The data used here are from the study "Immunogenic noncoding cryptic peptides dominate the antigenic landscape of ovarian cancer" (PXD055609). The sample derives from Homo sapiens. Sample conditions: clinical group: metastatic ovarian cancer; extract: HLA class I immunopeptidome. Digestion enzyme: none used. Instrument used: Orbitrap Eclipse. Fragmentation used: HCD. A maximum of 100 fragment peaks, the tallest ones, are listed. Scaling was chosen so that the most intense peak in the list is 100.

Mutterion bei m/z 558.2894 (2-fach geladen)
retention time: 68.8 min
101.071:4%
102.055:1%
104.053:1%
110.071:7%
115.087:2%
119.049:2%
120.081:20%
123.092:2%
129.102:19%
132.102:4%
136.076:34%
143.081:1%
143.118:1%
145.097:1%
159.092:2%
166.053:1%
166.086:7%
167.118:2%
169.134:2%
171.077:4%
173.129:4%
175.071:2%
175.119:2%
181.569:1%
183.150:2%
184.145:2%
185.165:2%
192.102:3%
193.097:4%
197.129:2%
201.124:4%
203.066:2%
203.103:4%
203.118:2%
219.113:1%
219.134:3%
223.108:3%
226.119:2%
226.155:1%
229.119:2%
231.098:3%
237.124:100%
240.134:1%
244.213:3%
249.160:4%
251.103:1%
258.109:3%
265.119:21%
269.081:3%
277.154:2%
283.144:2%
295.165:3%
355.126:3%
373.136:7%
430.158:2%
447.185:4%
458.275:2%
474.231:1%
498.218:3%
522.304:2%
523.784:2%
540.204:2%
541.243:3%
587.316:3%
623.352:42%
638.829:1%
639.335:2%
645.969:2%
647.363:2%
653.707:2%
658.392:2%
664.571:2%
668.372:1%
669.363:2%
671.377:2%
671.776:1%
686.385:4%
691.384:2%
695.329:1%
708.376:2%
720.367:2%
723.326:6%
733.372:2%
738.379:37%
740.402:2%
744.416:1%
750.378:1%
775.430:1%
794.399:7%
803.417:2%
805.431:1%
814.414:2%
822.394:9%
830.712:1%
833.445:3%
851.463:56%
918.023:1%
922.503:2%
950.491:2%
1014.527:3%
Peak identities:
237.124	a2
851.463	y7
623.352	y5
738.379	y6
136.076	immonium Y
265.119	b2
120.081	immonium F
166.086	y1
249.160	internal-YI-CO
173.129	internal-TV-CO
201.124	internal-TV
1014.527	y8
833.445	y7-H2O
720.367	y6-H2O
458.275	internal-TRTV
950.491	b8
922.503	a8
277.154	internal-YI
229.119	internal-ID
522.304	y4
750.378	b6
474.231	internal-DTRT
Match: TYIDTRTVF
Confidence in the match: high
Other candidates: none found
Mods: none
Chemical formula: C51H78N12O16
Monoisotopic mass: 1114.5659 Da
Protein match: Calpain-6 (CAPN6, Q9Y6Q1)
Protein positions: 449-457
Species: Homo sapiens
Stretches of unproven order: T7-V8